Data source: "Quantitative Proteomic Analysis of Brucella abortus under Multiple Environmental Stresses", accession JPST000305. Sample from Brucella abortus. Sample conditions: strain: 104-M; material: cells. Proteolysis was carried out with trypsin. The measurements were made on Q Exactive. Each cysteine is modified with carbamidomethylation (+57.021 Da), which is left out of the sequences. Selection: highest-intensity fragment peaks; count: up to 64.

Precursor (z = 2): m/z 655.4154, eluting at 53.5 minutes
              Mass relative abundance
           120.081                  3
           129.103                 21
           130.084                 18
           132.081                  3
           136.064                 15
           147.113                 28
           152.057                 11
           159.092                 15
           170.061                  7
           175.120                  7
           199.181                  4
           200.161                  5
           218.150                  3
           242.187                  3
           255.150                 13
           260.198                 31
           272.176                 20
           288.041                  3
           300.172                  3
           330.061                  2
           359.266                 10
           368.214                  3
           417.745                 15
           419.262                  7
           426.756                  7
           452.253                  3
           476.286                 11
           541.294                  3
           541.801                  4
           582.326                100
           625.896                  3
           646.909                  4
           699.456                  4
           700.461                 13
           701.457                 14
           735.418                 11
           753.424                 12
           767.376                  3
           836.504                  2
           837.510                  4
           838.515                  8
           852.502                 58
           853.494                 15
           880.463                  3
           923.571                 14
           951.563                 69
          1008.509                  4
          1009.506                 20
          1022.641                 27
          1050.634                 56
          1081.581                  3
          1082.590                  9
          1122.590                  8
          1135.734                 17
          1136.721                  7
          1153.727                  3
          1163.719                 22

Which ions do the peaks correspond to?
y1 (147.11); y2 (260.20); y3 (359.27); y11 (1153.73); b7 (753.42); b8 (852.50); b8++ (426.76); b9 (951.56); b9++ (476.29); b10 (1050.63); b11 (1163.72); y1-H2O (129.10); y1-NH3 (130.08); y2-H2O (242.19); b7-H2O (735.42); b7-H2O++ (368.21); b8-H2O++ (417.75); a9 (923.57); a10 (1022.64); parent-NH3++ (646.91)

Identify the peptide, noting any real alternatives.
* RPELGLSVVVLK (secure)

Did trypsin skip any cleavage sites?
Zero.